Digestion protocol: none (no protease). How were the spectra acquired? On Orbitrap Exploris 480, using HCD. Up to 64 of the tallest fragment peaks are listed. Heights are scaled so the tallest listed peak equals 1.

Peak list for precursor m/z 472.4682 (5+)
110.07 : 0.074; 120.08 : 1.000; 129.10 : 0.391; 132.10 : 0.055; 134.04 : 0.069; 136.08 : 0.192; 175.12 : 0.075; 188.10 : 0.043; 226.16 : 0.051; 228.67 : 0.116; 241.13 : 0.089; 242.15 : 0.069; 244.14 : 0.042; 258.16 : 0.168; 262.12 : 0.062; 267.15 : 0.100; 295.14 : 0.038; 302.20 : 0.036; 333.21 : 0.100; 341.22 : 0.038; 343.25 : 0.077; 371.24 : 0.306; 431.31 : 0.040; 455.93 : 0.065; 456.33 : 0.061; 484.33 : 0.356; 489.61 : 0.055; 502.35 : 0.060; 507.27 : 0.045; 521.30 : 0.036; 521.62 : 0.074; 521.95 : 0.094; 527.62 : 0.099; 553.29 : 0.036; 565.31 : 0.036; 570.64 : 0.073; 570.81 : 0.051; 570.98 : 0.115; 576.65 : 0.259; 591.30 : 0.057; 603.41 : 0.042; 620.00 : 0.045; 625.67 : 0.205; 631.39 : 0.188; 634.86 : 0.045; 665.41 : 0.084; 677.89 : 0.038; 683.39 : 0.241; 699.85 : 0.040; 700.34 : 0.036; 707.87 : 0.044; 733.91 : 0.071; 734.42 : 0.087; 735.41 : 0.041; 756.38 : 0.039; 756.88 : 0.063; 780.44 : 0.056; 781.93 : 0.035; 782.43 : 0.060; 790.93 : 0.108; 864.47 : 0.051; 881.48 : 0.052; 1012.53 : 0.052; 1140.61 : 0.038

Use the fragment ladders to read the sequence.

Precursor record: m/z 472.4682 | charge 5+ | neutral mass 2357.305 Da.

y series, C-terminal residue first, counted from water plus a proton (19.018):
y1 175.12: +156.10 = R
y3 431.31: +256.19 = perhaps K + K
y4 502.35: +71.04 = A
y5 665.41: +163.06 = Y
y6 780.44: +115.03 = D
y7 881.48: +101.04 = T
y8 1012.53: +131.05 = M
y9 1140.61: +128.08 = K
Interval from the last y ion to the full peptide (MH+): 1217.70 = a gap, not read here

The b series goes from the N-terminus, and its starting value is a proton (1.007):
b2 258.16: +257.15 = perhaps E + K, or R + T (order unknown)
b3 371.24: +113.08 = L/I
b4 484.33: +113.09 = L/I
b5 631.39: +147.06 = F

Given the precursor mass, the b ion at 631.39 and the y ion at 1140.61 break bonds that are 587.32 apart: a gap, not read here

Together the steps give <gap 257.15>LLF<gap 587.32>KMTDYA<gap 256.19>R, with each open stretch written as its mass. Any L could be I.

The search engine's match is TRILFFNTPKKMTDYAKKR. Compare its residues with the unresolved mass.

257.15: TR, 257.149 by calculation
587.32: FNTPK, 587.307 by calculation
256.19: KK, 256.190 by calculation
Whole peptide: calculated 2357.304 Da, measured 2357.305.

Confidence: secure
Marked peaks: 120.08 [imm F] | 136.08 [imm Y] | 175.12 [y1] | 226.16 [internal-PK] | 241.13 [b2-17] | 258.16 [b2] | 262.12 [internal-FN] | 267.15 [internal-FF-28] | 295.14 [internal-FF] | 333.21 [y5(2+)] | 343.25 [a3] | 371.24 [b3] | 431.31 [y3] | 455.93 [y11(3+)] | 456.33 [a4] | 484.33 [b4] | 489.61 [y12(3+)] | 502.35 [y4] | 527.62 [y13(3+)] | 565.31 [b14(3+)] | 570.81 [y9(2+)] | 576.65 [y14(3+)] | 625.67 [y15(3+)] | 631.39 [b5] | 634.86 [y10(2+)] | 665.41 [y5] | 683.39 [y11(2+)] | 733.91 [y12(2+)] | 780.44 [y6] | 781.93 [y13-18(2+)] | 782.43 [y13-17(2+)] | 790.93 [y13(2+)] | 864.47 [y14(2+)] | 881.48 [y7] | 1012.53 [y8] | 1140.61 [y9]